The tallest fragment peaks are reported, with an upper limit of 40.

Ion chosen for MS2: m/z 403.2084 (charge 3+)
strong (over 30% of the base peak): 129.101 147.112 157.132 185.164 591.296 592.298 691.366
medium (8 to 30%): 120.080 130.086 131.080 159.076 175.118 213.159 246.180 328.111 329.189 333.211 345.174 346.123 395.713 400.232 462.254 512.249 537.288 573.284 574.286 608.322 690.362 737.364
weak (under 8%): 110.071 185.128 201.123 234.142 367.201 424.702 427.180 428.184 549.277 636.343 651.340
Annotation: imm(H) (110.071), a2 (157.132), y1 (175.118), b2 (185.128), y3 (329.189), y4 (400.232), y8-NH3^2 (424.702), y10^2 (512.249), y5 (537.288), y6-NH3 (591.296), y6 (608.322), y7 (737.364)
Candidate: AISAQEAHAPGR
Reliability: confident, 99%
Modifications: none
Bond coverage: 7 of 11
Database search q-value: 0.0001
From protein: Carbohydrate sulfotransferase 13 (CHST13, Q8NET6)
Protein positions: 137-148
Neutral mass: 1206.603 Da
Residues the ladder does not order: A1-I2, S3-Q5, P10-G11

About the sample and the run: The sample comes from Homo sapiens. Conditions of this sample: strain: A549; material: cell lysate immunoprecipitate; extract: anti-FLAG immunoprecipitation. The protein sample was treated with trypsin for digestion. Precursors were fragmented using HCD; instrument: Orbitrap Exploris 480.